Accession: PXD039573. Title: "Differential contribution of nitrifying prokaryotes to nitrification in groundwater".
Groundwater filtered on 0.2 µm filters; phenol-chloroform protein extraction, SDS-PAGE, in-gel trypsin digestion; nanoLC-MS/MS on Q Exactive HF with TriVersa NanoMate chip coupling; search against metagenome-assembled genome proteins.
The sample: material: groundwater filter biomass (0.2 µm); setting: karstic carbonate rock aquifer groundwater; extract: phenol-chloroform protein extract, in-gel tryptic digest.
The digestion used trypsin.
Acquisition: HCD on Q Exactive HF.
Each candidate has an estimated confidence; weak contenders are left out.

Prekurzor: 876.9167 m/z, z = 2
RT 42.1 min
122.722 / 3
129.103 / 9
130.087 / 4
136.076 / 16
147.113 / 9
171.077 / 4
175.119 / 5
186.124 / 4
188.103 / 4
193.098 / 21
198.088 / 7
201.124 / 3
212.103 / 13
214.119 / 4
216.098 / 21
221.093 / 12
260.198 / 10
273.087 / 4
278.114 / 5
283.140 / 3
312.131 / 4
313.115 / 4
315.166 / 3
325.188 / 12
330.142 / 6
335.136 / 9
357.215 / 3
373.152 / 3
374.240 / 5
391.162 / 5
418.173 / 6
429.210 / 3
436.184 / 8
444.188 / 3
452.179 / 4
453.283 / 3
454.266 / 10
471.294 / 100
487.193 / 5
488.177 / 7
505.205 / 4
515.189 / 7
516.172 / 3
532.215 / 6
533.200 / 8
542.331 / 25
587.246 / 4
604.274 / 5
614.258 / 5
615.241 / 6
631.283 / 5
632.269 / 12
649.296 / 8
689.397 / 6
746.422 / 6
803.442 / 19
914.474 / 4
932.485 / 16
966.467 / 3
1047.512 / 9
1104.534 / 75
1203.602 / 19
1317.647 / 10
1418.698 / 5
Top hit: GYNTNVGDEGGFAPNLK [firm]
Modifications: none
Molecular formula: C76H113N21O27
Bonds covered: 15 of 16
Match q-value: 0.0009
Precursor neutral mass: 1751.819 Da
Residues whose order the peaks leave open: G1-Y2
Interpreted peaks: y1 (147.113), y2 (260.198), y3 (374.240), y4 (471.294), y5 (542.331), y6 (689.397), y7 (746.422), y8 (803.442), y9 (932.485), y10 (1047.512), y11 (1104.534), y12 (1203.602), y13 (1317.647), y14 (1418.698), b2 (221.093), b3 (335.136), b4 (436.184), b6 (649.296), y1-H2O (129.103), y1-NH3 (130.087), y3-NH3 (357.215), y4-H2O (453.283), y4-NH3 (454.266), y9-H2O (914.474), b4-H2O (418.173), b5-H2O (532.215), b5-NH3 (533.200), b6-H2O (631.283), b6-NH3 (632.269), a2 (193.098), internal NV-CO (186.124), internal NT-CO (188.103), internal NT-H2O (198.088), internal PN (212.103), internal NV (214.119), internal NT (216.098), internal YN (278.114), internal APN (283.140), internal NTN-H2O (312.131), internal TNV (315.166), internal PNL (325.188), internal NTN (330.142), internal EGGF (391.162), internal NTNV (429.210), immonium Y (136.076)